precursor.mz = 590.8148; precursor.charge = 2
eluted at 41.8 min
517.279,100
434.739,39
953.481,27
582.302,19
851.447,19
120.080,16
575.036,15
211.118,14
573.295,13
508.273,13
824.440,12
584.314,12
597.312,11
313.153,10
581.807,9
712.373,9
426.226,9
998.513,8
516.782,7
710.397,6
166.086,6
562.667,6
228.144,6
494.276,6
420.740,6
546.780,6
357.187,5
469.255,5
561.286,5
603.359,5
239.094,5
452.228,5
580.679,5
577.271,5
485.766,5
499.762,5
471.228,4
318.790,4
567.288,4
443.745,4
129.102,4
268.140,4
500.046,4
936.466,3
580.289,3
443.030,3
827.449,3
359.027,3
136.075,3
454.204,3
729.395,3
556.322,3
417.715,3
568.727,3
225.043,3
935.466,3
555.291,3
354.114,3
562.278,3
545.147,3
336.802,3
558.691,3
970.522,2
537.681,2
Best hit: ARENIQRFF, probability 99%
Monoisotopic mass: 1179.6149 Da
Precursor mass error: +0.1 ppm
Matched intensity: 54%
Cleavages seen: 8 of 8
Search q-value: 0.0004
From protein: Serum amyloid A-1 protein (SAA1, P0DJI8)
Protein positions: 79-87
Precursor neutral mass: 1179.615 Da
Residues the ladder does not order: none
Ion assignments:
517.279,100 none
434.739,39 b7++
953.481,27 y7
582.302,19 precursor-NH3++
851.447,19 b7-NH3
120.080,16 immonium F
575.036,15 none
211.118,14 b2-NH3
573.295,13 none
508.273,13 b8++
824.440,12 y6
584.314,12 b5
597.312,11 y4
313.153,10 y2
581.807,9 precursor-H2O++
712.373,9 b6
426.226,9 b7-NH3++
998.513,8 b8-NH3
516.782,7 none
710.397,6 y5
166.086,6 y1
562.667,6 none
228.144,6 b2
494.276,6 none
420.740,6 none
546.780,6 y8-NH3++
357.187,5 b3
469.255,5 y3
561.286,5 none
603.359,5 none
239.094,5 none
452.228,5 y3-NH3
580.679,5 none
577.271,5 none
485.766,5 none
499.762,5 b8-NH3++
471.228,4 b4
318.790,4 none
567.288,4 b5-NH3
443.745,4 none
129.102,4 none
268.140,4 none
500.046,4 none
936.466,3 none
580.289,3 y4-NH3
443.030,3 none
827.449,3 none
359.027,3 none
136.075,3 none
454.204,3 b4-NH3
729.395,3 none
556.322,3 a5
417.715,3 none
568.727,3 none
225.043,3 none
935.466,3 y7-H2O
555.291,3 y8++
354.114,3 none
562.278,3 none
545.147,3 none
336.802,3 none
558.691,3 none
970.522,2 none
537.681,2 none

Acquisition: Source species: Homo sapiens. Recorded for this sample: material: tumor tissue; clinical group: clear cell renal cell carcinoma; extract: HLA class I peptides (W6/32 immunoprecipitation). Enzyme field: none; sample not digested. Mass spectrometer LTQ Orbitrap, fragmentation HCD.